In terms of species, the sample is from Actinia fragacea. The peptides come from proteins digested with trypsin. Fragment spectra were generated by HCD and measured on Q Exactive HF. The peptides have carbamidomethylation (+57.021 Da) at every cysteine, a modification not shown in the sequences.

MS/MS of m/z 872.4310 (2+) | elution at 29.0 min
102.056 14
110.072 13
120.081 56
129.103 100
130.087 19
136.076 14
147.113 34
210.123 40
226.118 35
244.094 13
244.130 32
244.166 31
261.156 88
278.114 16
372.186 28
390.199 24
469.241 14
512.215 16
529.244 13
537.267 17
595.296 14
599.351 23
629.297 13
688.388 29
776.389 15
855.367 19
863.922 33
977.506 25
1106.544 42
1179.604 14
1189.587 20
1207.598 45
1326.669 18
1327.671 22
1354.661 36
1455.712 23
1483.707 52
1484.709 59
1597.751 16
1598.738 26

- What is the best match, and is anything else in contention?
  VTRLETYNETFENK
Estimated confidence: near certain
Competing matches: none found

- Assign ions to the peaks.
  102.06 E immonium | 120.08 F immonium | 129.10 y1-H2O | 130.09 y1-NH3 | 136.08 Y immonium | 147.11 y1 | 244.09 int. NE | 244.13 y2-NH3 | 261.16 y2 | 278.11 int. YN | 372.19 y3-H2O | 390.20 y3 | 537.27 y4 | 595.30 b10-H2O^2+ | 599.35 b5 | 863.92 prec-NH3^2+ | 977.51 b8 | 1106.54 b9 | 1179.60 a10 | 1189.59 b10-H2O | 1207.60 b10 | 1326.67 a11 | 1327.67 a11 isotope | 1354.66 b11 | 1455.71 a12 | 1483.71 b12 | 1484.71 b12 isotope | 1597.75 b13

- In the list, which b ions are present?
  b5, b8, b9, b10, b11, b12 and b13.